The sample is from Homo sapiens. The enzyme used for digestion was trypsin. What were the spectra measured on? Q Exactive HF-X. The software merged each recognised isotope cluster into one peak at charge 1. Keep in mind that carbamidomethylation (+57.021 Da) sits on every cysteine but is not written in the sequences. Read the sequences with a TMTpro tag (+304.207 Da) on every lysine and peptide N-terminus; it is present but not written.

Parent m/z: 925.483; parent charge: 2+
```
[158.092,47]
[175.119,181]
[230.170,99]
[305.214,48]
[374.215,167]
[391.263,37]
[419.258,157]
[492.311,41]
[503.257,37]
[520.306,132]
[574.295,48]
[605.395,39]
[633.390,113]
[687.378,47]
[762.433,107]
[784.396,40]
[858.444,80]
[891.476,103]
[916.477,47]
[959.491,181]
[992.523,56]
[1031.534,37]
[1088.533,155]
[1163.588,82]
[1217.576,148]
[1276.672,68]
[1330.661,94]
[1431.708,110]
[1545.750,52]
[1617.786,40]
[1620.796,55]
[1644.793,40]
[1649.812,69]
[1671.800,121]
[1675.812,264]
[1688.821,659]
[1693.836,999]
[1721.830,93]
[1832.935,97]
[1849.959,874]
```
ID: NTIEETGNLAEQAR
Certainty: 99%
Other contenders: none found
Formula: C70[13C]7H129N21[15N]2O29
Calculated mass: 1848.9502 Da
Bond coverage: 11 of 13
From protein: Laminin subunit gamma-1 (LAMC1, P11047)
Species: Homo sapiens
Precursor neutral mass: 1848.951 Da
Order not fixed by the main ion series: G7-N8, Q12-A13
Peak annotations:
158.09: y1-NH3
175.12: y1
305.21: tag ion
374.22: y3
391.26: a1
419.26: b1
492.31: a2
503.26: y4
520.31: b2
574.30: y5
605.40: a3
633.39: b3
687.38: y6
762.43: b4
784.40: y7-NH3
858.44: y8
891.48: b5
916.48: prec-H2O²⁺
959.49: y9
992.52: b6
1031.53: b7-H2O
1088.53: y10
1163.59: b8
1217.58: y11
1276.67: b9
1330.66: y12
1431.71: y13
1849.96: prec